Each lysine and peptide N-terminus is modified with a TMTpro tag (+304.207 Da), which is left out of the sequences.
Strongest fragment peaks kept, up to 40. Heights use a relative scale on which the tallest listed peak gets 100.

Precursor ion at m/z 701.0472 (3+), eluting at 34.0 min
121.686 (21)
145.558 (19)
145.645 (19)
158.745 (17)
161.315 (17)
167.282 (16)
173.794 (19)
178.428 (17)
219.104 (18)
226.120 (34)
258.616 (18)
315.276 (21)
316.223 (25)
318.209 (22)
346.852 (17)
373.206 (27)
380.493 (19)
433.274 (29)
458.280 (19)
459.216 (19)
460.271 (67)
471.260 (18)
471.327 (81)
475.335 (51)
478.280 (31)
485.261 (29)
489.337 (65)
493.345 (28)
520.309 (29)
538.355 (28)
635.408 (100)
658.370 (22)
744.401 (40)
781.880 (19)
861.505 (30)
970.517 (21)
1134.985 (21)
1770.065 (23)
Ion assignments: {"y3": 635.408, "b4": 744.401, "y5": 861.505, "b6^2": 485.261, "b2": 520.309, "b1": 433.274, "y2": 538.355, "y3^2": 318.209}
First choice: QSHSPQPSSPEPSK, 0.99
PTMs: only the fixed ones; Chemical formula: C78[13C]14H147N21[15N]4O30; Intensity explained: 28%; Protein's organism: Mus musculus; Neutral mass: 2100.120 Da; Order taken from the database: H3-S4, P5-Q6, P7-S9, P10-E11, S13-K14

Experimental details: Sample from Mus musculus. Digestion of the proteins employed trypsin. Peptides were fragmented with HCD and the spectra were recorded on Orbitrap Exploris 480.